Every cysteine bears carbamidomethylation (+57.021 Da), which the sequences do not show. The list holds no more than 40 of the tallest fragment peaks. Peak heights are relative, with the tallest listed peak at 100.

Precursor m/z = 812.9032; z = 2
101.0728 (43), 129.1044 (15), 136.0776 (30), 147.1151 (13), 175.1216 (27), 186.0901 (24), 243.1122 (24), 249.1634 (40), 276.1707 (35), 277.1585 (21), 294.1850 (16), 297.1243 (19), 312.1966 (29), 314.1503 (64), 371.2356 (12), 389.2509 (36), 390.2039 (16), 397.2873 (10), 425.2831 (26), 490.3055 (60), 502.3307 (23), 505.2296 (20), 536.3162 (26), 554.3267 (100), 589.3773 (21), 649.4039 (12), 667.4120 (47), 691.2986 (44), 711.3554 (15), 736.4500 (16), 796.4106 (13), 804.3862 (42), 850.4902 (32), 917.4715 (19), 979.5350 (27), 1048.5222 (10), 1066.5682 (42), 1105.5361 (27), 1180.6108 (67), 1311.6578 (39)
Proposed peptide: ANQMNSENFVTITR, high
Modified residues: none; Elemental formula: C67H109N21O24S; Bonds covered: 11 of 13; Precursor neutral mass: 1623.792 Da; Stretches of unproven order: A1-N2, T11-I12
Matched peaks: 101.07 [imm(Q)]; 175.12 [y1]; 186.09 [b2]; 243.11 [internal-NQ]; 276.17 [y2]; 297.12 [b3-NH3]; 314.15 [b3]; 490.31 [y4]; 589.38 [y5]; 711.36 [y12-H2O²⁺]; 736.45 [y6]; 804.39 [parent-NH3²⁺]; 850.49 [y7]; 979.54 [y8]; 1066.57 [y9]; 1180.61 [y10]; 1311.66 [y11]

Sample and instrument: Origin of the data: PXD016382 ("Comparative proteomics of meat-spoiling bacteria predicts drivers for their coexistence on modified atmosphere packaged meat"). Recorded for this sample: material: bacterial cells; medium: meat simulation medium; time: exponential growth phase. Enzyme: trypsin. These are HCD spectra acquired on Q Exactive HF-X.